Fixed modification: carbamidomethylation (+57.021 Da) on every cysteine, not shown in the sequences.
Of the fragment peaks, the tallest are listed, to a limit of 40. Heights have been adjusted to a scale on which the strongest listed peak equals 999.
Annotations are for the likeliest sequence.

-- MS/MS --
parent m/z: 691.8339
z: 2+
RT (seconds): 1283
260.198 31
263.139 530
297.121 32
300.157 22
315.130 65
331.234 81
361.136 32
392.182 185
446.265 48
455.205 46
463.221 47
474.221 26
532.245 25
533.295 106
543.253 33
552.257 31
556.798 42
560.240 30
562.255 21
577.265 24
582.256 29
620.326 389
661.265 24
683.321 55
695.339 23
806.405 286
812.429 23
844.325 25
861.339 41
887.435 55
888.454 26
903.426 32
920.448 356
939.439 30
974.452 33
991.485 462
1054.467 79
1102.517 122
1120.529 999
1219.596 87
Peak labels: 260.20 -> y2, 331.23 -> y3, 446.27 -> y4, 533.30 -> y5, 620.33 -> y6, 806.41 -> y7, 920.45 -> y8, 991.49 -> y9, 1120.53 -> y10, 1219.60 -> y11, 263.14 -> b2, 392.18 -> b3, 463.22 -> b4, 577.27 -> b5, 903.43 -> y8-NH3, 974.45 -> y9-NH3, 1102.52 -> y10-H2O, 552.26 -> y10-NH3++, 560.24 -> b5-NH3, 683.32 -> precursor-NH3++, 297.12 -> internal EAN-H2O, 300.16 -> internal VEA, 315.13 -> internal EAN, 361.14 -> internal SSDA
Shortlist:
1) YVEANWSSDAIK, probability 0.99
Molecular formula: C62H91N15O21 | Error: +1.3 ppm | Backbone bonds with an ion: 10 of 11 | Source protein: DNA-directed RNA polymerase subunit beta (rpoB, Q1D7U3) | Position in protein: 1172-1183 | Organism: Myxococcus xanthus | Measured neutral mass: 1381.653 Da | Order taken from the database: I11-K12

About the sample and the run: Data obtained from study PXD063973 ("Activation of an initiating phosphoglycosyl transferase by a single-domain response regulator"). Sample from Myxococcus xanthus DK 1622. Sample conditions: strain: DK1622 background; material: cells. Protein digestion was performed with trypsin. Instrument used: Orbitrap Exploris 480. Fragmentation used: HCD.